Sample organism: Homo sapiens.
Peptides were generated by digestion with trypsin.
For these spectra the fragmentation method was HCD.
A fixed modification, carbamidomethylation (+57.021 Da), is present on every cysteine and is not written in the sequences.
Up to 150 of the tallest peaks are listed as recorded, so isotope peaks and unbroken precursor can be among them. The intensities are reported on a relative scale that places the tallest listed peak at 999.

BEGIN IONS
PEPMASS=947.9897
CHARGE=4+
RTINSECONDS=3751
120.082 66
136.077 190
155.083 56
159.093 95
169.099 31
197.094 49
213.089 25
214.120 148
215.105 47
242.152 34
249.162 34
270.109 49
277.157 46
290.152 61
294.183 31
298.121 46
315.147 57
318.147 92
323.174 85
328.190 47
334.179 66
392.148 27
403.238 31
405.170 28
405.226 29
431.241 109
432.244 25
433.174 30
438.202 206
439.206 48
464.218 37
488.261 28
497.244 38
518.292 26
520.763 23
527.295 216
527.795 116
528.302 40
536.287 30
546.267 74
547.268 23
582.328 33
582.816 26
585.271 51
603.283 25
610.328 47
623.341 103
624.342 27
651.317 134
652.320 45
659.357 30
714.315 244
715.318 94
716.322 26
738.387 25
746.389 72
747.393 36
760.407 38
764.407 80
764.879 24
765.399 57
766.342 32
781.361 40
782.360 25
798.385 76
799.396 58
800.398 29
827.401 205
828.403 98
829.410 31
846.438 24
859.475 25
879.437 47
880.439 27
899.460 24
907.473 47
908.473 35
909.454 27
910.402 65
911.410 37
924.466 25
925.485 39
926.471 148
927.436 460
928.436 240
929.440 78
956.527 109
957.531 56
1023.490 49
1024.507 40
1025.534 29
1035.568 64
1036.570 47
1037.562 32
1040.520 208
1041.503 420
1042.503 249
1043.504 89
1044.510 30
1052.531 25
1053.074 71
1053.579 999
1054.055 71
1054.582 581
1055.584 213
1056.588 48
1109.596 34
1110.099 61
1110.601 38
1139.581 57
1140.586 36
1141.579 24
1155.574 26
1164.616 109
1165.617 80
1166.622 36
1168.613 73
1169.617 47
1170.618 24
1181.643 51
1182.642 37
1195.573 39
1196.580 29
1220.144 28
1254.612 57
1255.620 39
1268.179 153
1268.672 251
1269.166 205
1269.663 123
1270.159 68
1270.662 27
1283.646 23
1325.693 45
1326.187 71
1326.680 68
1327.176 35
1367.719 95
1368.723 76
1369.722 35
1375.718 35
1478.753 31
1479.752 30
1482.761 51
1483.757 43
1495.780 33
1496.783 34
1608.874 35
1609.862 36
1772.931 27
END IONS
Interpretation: VNPPQDFEIVDPGYLGYLYLQWQPPLSLDHFK
P(correct): 99%
Could also be: n/a
Monoisotopic mass: 3787.8926 Da; Mass error: +9.8 ppm; Bond coverage: 21 of 31; From protein: Interleukin-13 receptor subunit alpha-2 (IL13RA2, Q14627); Protein positions: 32-63
Labelled peaks: immonium F = 120.082; immonium Y = 136.077; PG internal = 155.083; immonium W = 159.093; b2-NH3 = 197.094; DP internal = 213.089; b2 = 214.120; VD internal = 215.105; LQ internal = 242.152; DPG internal = 270.109; y2-NH3 = 277.157; y2 = 294.183; QW internal = 315.147; PGY internal = 318.147; PPQ internal = 323.174; IVD internal = 328.190; GYL internal = 334.179; DFE internal = 392.148; y3 = 431.241; y3 iso1 = 432.244; DPGY internal = 433.174; PPQD internal = 438.202; PPQD internal iso1 = 439.206; YLGY internal = 497.244; y9-H2O++ = 518.292; y9++ = 527.295; y9++ iso1 = 527.795; y9++ iso2 = 528.302; b5 = 536.287; y4 = 546.267; y4 iso1 = 547.268; y10-NH3++ = 582.816; PPQDF internal = 585.271; PPLSLD internal = 623.341; PPLSLD internal iso1 = 624.342; b6 = 651.317; b6 iso1 = 652.320; y5 = 659.357; PPQDFE internal = 714.315; PPQDFE internal iso1 = 715.318; PPQDFE internal iso2 = 716.322; y6 = 746.389; y6 iso1 = 747.393; b7-NH3 = 781.361; b7-NH3 iso1 = 782.360; b7 = 798.385; b7 iso1 = 799.396; b7 iso2 = 800.398; y7 = 859.475; b8-NH3 = 910.402; b8-NH3 iso1 = 911.410; b8 = 927.436; b8 iso1 = 928.436; b8 iso2 = 929.440; y8 = 956.527; y8 iso1 = 957.531; b9-NH3 = 1023.490; y9-H2O = 1035.568; y9-H2O iso1 = 1036.570; b9 = 1040.520; y9 = 1053.579; y9 iso1 = 1054.582; y9 iso2 = 1055.584; y9 iso3 = 1056.588; y18++ = 1109.596; y18++ iso1 = 1110.099; y18++ iso2 = 1110.601; b10 = 1139.581; b10 iso1 = 1140.586; b10 iso2 = 1141.579; y10-NH3 = 1164.616; y10-NH3 iso1 = 1165.617; y10-NH3 iso2 = 1166.622; y10 = 1181.643; y10 iso1 = 1182.642; b11 = 1254.612; b11 iso1 = 1255.620; y21++ = 1268.179; y21++ iso1 = 1268.672; y21++ iso2 = 1269.166; y21++ iso3 = 1269.663; y22++ = 1325.693; y22++ iso1 = 1326.187; y22++ iso2 = 1326.680; y22++ iso3 = 1327.176; y11 = 1367.719; y11 iso1 = 1368.723; y11 iso2 = 1369.722; y12-NH3 = 1478.753; y12-NH3 iso1 = 1479.752; y12 = 1495.780; y12 iso1 = 1496.783; y13 = 1608.874